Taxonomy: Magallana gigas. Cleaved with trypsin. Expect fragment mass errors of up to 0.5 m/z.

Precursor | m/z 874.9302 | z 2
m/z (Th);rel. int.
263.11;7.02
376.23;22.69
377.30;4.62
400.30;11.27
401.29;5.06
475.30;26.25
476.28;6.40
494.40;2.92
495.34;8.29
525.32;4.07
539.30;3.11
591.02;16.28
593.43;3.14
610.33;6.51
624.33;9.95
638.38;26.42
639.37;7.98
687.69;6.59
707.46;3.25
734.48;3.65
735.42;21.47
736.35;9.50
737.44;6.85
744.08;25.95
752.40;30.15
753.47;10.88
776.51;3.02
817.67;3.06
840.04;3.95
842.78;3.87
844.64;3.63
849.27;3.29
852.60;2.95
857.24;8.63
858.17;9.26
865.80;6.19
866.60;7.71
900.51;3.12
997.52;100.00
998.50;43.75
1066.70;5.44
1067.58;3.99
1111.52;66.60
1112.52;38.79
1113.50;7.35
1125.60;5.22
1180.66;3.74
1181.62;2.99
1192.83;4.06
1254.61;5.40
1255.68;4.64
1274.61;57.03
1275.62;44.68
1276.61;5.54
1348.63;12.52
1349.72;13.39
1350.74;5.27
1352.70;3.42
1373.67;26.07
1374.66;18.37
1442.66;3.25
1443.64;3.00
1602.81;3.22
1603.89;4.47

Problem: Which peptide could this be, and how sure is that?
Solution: DFIVYNPYLENAYK - 0.99

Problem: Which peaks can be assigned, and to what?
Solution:
263.11	b2
376.23	b3
377.30	b3+i
475.30	b4
476.28	b4+i
495.34	y4
610.33	a5
624.33	y5
638.38	b5
639.37	b5+i
734.48	b6-H2O
735.42	b6-NH3
736.35	b6-NH3+i
737.44	y6
744.08	y12(2+)
752.40	b6
753.47	b6+i
817.67	y13(2+)
900.51	y7
997.52	y8
998.50	y8+i
1111.52	y9
1112.52	y9+i
1125.60	b9
1254.61	b10
1255.68	b10+i
1274.61	y10
1275.62	y10+i
1373.67	y11
1374.66	y11+i
1602.81	b13

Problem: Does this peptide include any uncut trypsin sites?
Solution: The peptide contains none.